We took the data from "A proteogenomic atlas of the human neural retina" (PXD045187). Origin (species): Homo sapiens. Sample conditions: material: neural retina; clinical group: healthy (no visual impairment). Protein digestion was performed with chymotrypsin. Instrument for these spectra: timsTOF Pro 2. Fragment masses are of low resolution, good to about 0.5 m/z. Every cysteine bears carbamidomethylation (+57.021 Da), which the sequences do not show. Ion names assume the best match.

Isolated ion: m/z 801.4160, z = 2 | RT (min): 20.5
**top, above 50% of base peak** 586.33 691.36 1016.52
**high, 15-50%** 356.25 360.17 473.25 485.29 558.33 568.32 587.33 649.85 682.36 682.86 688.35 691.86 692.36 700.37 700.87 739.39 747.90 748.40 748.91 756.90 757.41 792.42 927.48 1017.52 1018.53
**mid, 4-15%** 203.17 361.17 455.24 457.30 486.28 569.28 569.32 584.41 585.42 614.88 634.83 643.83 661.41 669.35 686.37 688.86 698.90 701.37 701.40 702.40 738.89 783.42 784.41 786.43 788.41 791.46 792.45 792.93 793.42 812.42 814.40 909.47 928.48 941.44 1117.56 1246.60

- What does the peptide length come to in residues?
  The peptide has 14 residues.

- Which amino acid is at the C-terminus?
  Residue: alanine (A).

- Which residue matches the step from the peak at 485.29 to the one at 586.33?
  Between the peaks lies a gap of 101.04, matching threonine (T), for which the residue mass is 101.05.

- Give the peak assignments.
  203.17 [y2] | 661.41 [y6] | 1016.52 [y9] | 1117.56 [y10] | 1246.60 [y11] | 688.35 [y12^2+] | 356.25 [b3] | 485.29 [b4] | 586.33 [b5] | 812.42 [b7] | 941.44 [b8] | 649.85 [b11^2+] | 700.37 [b12^2+] | 614.88 [y11-H2O^2+] | 568.32 [b5-H2O] | 457.30 [a4] | 558.33 [a5] | 792.42 [parent-H2O^2+] | 486.28 [b4 isotope] | 569.28 [b5-H2O isotope] | 587.33 [b5 isotope] | 1017.52 [y9 isotope]

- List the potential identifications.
  LLEETPEEKQTTIA
Est. probability: 0.99

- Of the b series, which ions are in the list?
  b3, b4, b5, b7, b8, b11 and b12.

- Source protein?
  Platelet-activating factor acetylhydrolase IB subunit alpha2 (PAFAH1B2, P68402), residues 216 to 229.

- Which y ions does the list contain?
  y2, y6, y9, y10, y11 and y12.